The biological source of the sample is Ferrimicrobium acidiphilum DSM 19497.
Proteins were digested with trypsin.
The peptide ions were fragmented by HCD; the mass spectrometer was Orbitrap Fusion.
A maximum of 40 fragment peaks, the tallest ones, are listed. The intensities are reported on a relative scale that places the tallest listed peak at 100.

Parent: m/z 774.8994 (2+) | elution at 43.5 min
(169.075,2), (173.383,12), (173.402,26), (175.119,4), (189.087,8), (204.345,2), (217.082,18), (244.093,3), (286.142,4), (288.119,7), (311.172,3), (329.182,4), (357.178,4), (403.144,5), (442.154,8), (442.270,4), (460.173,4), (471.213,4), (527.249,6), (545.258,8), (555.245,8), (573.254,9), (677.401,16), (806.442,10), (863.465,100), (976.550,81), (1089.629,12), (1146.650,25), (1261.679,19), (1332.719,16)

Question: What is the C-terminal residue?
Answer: Arginine, symbol R.

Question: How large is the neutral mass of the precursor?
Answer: Computed: 1547.784 Da. Method: (m/z − 1.00728) × 2.

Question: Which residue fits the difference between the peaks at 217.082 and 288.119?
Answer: Here the gap is 71.037, a match for alanine (A) with its residue mass of 71.037.

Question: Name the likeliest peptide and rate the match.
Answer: SEAN(deam)GLLGEFELIR (99%)

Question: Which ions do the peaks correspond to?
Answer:
- y1, 175.119
- a2, 189.087
- b2, 217.082
- int. AN(deam)G, 244.093
- int. N(deam)GL, 286.142
- b3, 288.119
- int. AN(deam)GL, 357.178
- b4, 403.144
- b5-H2O, 442.154
- b5, 460.173
- a6, 545.258
- b6-H2O, 555.245
- b6, 573.254
- y5, 677.401
- y6, 806.442
- y7, 863.465
- y8, 976.550
- y9, 1089.629
- y10, 1146.650
- y11, 1261.679
- y12, 1332.719

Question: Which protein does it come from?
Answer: D-amino acid dehydrogenase small subunit (dadA, A0A0D8FRL8), residues 144 to 157.

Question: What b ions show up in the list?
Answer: b2, b3, b4, b5 and b6.